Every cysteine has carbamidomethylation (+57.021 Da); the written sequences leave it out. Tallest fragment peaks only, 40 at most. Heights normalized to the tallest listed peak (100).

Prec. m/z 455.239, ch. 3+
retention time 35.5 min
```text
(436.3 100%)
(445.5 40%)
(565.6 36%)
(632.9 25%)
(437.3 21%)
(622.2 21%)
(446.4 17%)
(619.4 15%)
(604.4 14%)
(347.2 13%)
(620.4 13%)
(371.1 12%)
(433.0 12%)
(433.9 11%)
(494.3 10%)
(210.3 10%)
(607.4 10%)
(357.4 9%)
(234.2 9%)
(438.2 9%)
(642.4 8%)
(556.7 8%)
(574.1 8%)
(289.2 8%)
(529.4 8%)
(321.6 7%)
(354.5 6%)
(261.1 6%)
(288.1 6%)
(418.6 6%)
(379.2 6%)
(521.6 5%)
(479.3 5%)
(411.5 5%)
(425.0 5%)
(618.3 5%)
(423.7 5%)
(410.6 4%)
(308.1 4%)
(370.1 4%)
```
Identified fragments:
347.2: y3 +N[+0.9840]GR
494.3: y4 +F
607.4: y5 +L
604.4: y10^2
632.9: y11^2 +G
379.2: b7^2
479.3: b5-H2O
ID: VGDKPIM[+15.9949]LFN[+0.9840]GR
Conf.: fairly confident, 95%
Modifications: oxidation on M7 and deamidation on N10
Calculated mass: 1362.6966 Da
Bonds covered: 5 of 11
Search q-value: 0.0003
Order taken from the database: D3-M7, N10-R12

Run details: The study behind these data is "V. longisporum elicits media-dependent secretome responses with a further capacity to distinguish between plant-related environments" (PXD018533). The sample originates from Verticillium longisporum. Sample conditions: strain: Vl43; material: culture supernatant (exoproteome); medium: simulated xylem medium; time: 4 days in test medium after 4 days pre-culture. The protease here was trypsin. The fragmentation method was CID, and the measurements were made on LTQ Orbitrap Velos. Expect fragment mass errors of up to 0.5 m/z.